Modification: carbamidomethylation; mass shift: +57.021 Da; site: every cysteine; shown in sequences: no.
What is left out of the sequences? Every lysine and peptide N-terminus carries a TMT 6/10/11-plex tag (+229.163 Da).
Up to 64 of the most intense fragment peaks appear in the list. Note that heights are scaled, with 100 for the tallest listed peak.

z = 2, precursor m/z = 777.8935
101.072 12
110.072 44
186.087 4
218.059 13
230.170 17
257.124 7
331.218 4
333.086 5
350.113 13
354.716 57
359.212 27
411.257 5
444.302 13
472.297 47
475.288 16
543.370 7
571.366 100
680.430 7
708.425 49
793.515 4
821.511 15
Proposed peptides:
- EIVHLQAGQCGN [50%]
- EIVHIQAGQCGN [50%]
The I/L forms fit the peaks equally well.
Neutral mass: 1553.772 Da
Fragment assignments (best match): 101.072: Q immonium, 110.072: H immonium, 186.087: GQ internal, 218.059: CG internal, 230.170: whole tag, 257.124: QAG internal, 331.218: a1, 333.086: y3-NH3, 350.113: y3, 359.212: b1, 444.302: a2, 472.297: b2, 475.288: b6(2+), 543.370: a3, 571.366: b3, 680.430: a4, 708.425: b4, 793.515: a5, 821.511: b5

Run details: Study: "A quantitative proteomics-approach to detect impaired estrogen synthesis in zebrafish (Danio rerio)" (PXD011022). The sample material stems from Danio rerio. Digestion protease: trypsin. Instrument of acquisition: Q Exactive.